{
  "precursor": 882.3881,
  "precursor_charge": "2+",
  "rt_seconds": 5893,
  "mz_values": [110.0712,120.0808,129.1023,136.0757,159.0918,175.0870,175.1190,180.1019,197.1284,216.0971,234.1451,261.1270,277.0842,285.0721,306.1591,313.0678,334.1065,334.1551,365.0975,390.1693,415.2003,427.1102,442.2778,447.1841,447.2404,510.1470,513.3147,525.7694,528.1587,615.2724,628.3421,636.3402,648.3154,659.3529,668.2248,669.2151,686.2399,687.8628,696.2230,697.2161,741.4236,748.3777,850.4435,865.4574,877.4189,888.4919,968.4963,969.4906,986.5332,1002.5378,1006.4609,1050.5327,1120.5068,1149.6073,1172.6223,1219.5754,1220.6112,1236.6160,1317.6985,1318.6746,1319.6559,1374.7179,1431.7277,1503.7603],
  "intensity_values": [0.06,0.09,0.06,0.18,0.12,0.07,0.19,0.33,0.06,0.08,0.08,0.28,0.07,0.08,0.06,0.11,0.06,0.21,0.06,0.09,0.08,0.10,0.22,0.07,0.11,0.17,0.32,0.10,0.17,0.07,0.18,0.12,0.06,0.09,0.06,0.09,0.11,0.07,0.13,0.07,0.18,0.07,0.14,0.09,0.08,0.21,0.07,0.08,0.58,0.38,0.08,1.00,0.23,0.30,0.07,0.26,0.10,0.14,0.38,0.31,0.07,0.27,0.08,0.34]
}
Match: YC(mmts)NTWPM(ox)AVSMLASK
Posterior probability: 0.90
Formula: C76H118N18O22S4 | Calculated mass: 1762.7551 Da | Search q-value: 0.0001 | Precursor neutral mass: 1762.762 Da | Order taken from the database: Y1-C2, P6-V9, S10-A13, S14-K15
Assignments: y1-H2O at 129.1023 | Y immonium at 136.0757 | W immonium at 159.0918 | y2 at 234.1451 | a2 at 285.0721 | b2 at 313.0678 | C(mmts)NT internal at 365.0975 | PM(ox)AV internal at 415.2003 | b3 at 427.1102 | b4-H2O at 510.1470 | y10^2 at 525.7694 | b4 at 528.1587 | y6 at 636.3402 | b5-H2O at 696.2230 | b5-NH3 at 697.2161 | y10-CH4SO at 986.5332 | y10 at 1050.5327 | y11-CH4SO at 1172.6223 | y11-NH3 at 1219.5754 | y11 at 1236.6160 | y12-H2O at 1319.6559
Further peaks fit a co-eluting peptide: FWLVVNEEGNMVTAR, 2+, precursor 882.93. Ions: y1 at 175.1190 | b2 at 334.1551 | b3 at 447.2404 | y7 at 748.3777 | y8 at 877.4189 | y9 at 1006.4609 | y10 at 1120.5068 | y13 at 1431.7277

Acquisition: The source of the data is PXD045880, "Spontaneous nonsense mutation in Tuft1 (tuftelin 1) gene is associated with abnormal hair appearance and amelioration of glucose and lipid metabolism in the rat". Organism: Rattus norvegicus. The sample was digested using trypsin. The measurements used Orbitrap Exploris 480 as the mass spectrometer and HCD for fragmentation.